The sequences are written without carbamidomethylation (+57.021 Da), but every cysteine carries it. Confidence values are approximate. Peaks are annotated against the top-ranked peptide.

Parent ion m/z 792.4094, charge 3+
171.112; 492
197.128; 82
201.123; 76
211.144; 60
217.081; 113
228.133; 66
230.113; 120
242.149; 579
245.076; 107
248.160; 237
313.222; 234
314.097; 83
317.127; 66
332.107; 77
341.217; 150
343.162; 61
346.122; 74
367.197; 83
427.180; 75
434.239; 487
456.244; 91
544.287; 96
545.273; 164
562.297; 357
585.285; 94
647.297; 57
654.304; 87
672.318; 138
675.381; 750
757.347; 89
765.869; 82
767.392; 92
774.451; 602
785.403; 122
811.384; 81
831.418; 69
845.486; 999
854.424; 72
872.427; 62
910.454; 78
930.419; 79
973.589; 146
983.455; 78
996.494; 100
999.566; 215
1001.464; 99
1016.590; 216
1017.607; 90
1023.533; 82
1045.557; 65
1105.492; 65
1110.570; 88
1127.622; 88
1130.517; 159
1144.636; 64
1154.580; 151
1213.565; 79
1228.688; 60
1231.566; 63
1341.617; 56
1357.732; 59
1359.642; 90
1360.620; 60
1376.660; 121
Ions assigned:
mz,ion
248.160,y(2)
434.239,y(3)
562.297,y(4)
675.381,y(5)
774.451,y(6)
845.486,y(7)
1016.590,y(8)
1144.636,y(9)
171.112,b(2)
242.149,b(3)
341.217,b(4)
456.244,b(5)
585.285,b(6)
672.318,b(7)
785.403,b(8)
872.427,b(9)
1130.517,b(11)
1231.566,b(12)
765.869,b(14)++
544.287,y(4)-H2O
545.273,y(4)-NH3
999.566,y(8)-NH3
1127.622,y(9)-NH3
654.304,b(7)-H2O
767.392,b(8)-H2O
854.424,b(9)-H2O
1213.565,b(12)-H2O
1341.617,b(13)-H2O
757.347,b(14)-NH3++
313.222,a(4)
201.123,int(SL)
217.081,int(ES)
228.133,int(GAV)
230.113,int(TQ)
245.076,int(DE)
314.097,int(DES-H2O)
332.107,int(DES)
343.162,int(GAVD)
346.122,int(SEE)
Top candidate: LGAVDESLSEETQK[Carbamyl]AVLQWTK
Chance of being right: 0.90
Chemical formula: C103H167N27O37
Calculated monoisotopic mass: 2374.2016 Da
Precursor error: +2.0 ppm
Explained intensity: 79%
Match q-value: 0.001
Measured neutral mass: 2374.206 Da
Residues the ladder does not order: L1-G2, T20-K21

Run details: The sample was sourced from Canis lupus lupus. The study tests whether an injectable silk fibroin hydrogel containing magnetic nanohydroxyapatite and/or osteogenic growth peptide promotes osteogenic differentiation of canine periodontal ligament stem cells. Proteomics of cells cultured with the different hydrogel formulations was used to identify the signalling pathways involved. Experimental condition: material: periodontal ligament stem cells. The proteins underwent trypsin digestion. Analysis was carried out on Q Exactive.